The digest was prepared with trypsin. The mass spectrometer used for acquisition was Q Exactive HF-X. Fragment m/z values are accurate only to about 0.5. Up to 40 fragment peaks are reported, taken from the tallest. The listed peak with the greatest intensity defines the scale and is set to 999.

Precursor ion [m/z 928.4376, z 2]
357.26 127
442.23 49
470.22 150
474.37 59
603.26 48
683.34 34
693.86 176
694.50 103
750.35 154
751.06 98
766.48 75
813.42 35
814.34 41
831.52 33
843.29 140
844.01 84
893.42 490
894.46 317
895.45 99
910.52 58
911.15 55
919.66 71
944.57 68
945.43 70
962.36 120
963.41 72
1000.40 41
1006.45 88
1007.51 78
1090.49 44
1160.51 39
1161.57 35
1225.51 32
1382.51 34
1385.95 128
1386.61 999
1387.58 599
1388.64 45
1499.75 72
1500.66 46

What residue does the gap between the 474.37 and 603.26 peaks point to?
Between the peaks lies a gap of 128.89, matching glutamate (E), for which the residue mass is 129.04.

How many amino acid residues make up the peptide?
Number of residues: 15.

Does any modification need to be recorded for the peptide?
Yes, list carbamidomethylation on C7.

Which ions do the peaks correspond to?
474.37 (y4) | 603.26 (y5 +E) | 766.48 (y6 +Y) | 1000.40 (y8 +AY) | 1160.51 (y9 +C(+57.02)) | 1386.61 (y11 +PE) | 693.86 (y11++) | 1499.75 (y12 +L) | 750.35 (y12++) | 843.29 (y13++ +W) | 357.26 (b3 +GIW) | 470.22 (b4 +L) | 1090.49 (b9) | 910.52 (b8-NH3) | 442.23 (a4) | 919.66 (precursor-H2O++) | 1161.57 (y9 isotope) | 1387.58 (y11 isotope) | 1500.66 (y12 isotope)

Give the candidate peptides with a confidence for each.
GIWLPEC(+57.02)AYYEGLER
Confidence: 0.99
Competing matches: none

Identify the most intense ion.
m/z 1386.61 is labelled y11, which refers to the last 11 residues (PECAYYEGLER), charge 1+.

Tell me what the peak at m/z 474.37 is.
At m/z 474.37: y4, corresponding to the last 4 residues (GLER), charge 1+.